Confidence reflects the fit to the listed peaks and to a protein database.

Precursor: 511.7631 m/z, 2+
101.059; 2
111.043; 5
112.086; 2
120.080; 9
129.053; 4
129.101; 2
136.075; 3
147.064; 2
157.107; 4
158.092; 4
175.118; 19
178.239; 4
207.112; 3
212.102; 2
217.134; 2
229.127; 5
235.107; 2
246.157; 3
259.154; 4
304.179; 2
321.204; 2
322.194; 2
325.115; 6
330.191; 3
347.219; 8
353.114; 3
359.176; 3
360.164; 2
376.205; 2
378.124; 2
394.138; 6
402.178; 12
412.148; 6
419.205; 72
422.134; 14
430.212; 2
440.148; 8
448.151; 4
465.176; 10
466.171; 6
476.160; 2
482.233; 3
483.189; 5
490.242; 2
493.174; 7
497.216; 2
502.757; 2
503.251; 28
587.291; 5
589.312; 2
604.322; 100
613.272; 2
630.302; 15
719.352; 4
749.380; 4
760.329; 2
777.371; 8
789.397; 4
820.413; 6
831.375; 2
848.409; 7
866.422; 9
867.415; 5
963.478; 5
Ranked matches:
#1 RFDPNFAR [0.99]
Mods: none; Chemical formula: C46H67N15O12; Calculated mass: 1021.5094 Da; Error: +2.2 ppm; Share of listed intensity explained: 68%; Backbone bonds with an ion: 6 of 7; Precursor neutral mass: 1021.512 Da; Order not shown by the fragments: P4-N5
Ion assignments: 112.086 [Imm-R-NH3], 120.080 [Imm-F], 158.092 [y1-NH3+], 175.118 [y1+], 212.102 [int. PN], 229.127 [y2-NH3+], 246.157 [y2+], 304.179 [b2+], 359.176 [int. PNF], 402.178 [b3-NH3+], 419.205 [b3+], 430.212 [int. PNFA], 490.242 [y4-NH3+], 502.757 [precursor-H2O++], 503.251 [precursor-NH3++], 587.291 [y5-NH3+], 604.322 [y5+], 613.272 [b5-NH3+], 630.302 [b5+], 719.352 [y6+], 749.380 [a6+], 777.371 [b6+], 820.413 [a7+], 831.375 [b7-NH3+], 848.409 [b7+], 866.422 [y7+]

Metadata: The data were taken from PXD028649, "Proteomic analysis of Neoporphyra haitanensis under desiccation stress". Sample from Pyropia haitanensis. The enzyme used for digestion was trypsin. Instrument: Orbitrap Fusion Lumos (fragmentation by HCD).